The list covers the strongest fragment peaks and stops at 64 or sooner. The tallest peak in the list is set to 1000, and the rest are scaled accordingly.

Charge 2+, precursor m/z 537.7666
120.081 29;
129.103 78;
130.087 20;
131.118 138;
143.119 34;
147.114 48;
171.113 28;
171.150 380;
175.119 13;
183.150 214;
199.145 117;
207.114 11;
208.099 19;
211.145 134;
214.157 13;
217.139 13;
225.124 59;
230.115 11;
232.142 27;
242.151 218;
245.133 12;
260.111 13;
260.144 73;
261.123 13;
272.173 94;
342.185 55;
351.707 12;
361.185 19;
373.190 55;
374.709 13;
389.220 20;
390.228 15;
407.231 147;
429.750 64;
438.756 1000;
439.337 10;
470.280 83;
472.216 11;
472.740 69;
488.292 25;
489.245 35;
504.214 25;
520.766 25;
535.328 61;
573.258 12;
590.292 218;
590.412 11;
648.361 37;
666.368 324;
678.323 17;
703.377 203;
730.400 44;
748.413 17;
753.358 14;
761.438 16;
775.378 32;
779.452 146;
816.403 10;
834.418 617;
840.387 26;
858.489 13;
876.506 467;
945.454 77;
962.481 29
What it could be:
#1 GLEPAGYDPR	fairly confident
PTMs: none
Monoisotopic mass: 1073.5142 Da
Backbone bonds with an ion: 5 of 9
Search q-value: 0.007
Source protein: Aldehyde:ferredoxin oxidoreductase (SAMN02745219_03245, A0A1M6LUT6)
Protein positions: 417-426
Neutral mass: 1073.519 Da
Annotated peaks: 143.119 -> a2, 171.113 -> b2, 175.119 -> y1, 272.173 -> y2, 678.323 -> y6, 775.378 -> y7
Probably mixed in: VVPIMKPYK, charge 2, m/z 537.82; its peaks: 147.114 -> y1, 199.145 -> b2, 407.231 -> y3, 535.328 -> y4, 666.368 -> y5, 779.452 -> y6, 876.506 -> y7

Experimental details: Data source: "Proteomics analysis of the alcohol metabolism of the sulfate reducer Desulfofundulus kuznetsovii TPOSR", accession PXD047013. Sample species: Desulfofundulus sp. TPOSR. Sample details: strain: TPOSR (DSM 110707); genome: GCF_011393055.1; material: cells; treatment: lactate (20 mM) as electron donor; time: mid-exponential phase. Digestion enzyme: trypsin. Instrument = Orbitrap Exploris 480; fragmentation = HCD.